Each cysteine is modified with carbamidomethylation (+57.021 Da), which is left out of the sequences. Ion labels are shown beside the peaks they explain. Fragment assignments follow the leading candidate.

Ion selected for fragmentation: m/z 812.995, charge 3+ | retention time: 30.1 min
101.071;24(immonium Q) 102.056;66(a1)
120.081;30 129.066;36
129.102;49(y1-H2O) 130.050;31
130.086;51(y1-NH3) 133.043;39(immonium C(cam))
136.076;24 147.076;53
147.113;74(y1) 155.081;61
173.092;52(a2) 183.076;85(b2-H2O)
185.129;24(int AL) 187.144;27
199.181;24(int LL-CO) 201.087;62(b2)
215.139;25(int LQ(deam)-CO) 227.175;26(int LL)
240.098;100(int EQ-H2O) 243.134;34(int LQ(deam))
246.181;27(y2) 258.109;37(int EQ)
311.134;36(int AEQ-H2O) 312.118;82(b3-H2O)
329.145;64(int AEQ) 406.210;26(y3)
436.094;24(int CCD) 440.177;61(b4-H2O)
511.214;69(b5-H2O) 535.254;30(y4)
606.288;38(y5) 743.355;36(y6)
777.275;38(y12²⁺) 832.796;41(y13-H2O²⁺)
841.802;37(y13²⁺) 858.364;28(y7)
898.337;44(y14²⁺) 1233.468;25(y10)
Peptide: EAEQALLQ(deam)CCDMEDHAECVK
How sure: 98%
Could also be: nothing close
Modifications: deamidation on Q8 | Elemental formula: C96H153N27O39S4 | Intensity explained: 85% | Bonds covered: 12 of 19 | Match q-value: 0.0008 | Neutral mass: 2435.963 Da | Order not fixed by the main ion series: E1-A2, E3-L6, D11-E13

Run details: The biological source of the sample is Salmo salar. Experimental condition: material: blood serum. Proteins were cut into peptides with trypsin. Which instrument and fragmentation? Q Exactive and HCD.